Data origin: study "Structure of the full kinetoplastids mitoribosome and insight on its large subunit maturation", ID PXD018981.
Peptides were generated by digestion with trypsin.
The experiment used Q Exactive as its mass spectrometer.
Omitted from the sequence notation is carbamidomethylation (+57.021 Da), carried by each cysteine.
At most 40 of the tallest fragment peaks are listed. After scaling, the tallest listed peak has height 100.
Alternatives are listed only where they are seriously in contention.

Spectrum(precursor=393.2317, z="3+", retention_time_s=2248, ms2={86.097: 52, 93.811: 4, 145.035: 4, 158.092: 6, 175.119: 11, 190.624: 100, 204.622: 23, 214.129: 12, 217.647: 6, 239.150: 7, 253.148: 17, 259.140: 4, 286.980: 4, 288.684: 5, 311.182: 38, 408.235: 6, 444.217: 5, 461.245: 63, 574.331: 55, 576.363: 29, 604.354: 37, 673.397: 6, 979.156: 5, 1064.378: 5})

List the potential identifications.
GRPPPVIGQTR
Certainty: 99%

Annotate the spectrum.
y1 = 175.119, y4 = 461.245, y5 = 574.331, y6 = 673.397, b2 = 214.129, b3 = 311.182, b4 = 408.235, b4++ = 204.622, b5++ = 253.148, b6 = 604.354, y1-NH3 = 158.092, y2-NH3 = 259.140, y4-NH3 = 444.217, a6 = 576.363, immonium L/I = 86.097

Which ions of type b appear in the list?
b2, b3, b4, b5 and b6.

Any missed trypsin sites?
None present.

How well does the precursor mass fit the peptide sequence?
Theoretical m/z = 393.2315, thus error = +0.5 ppm.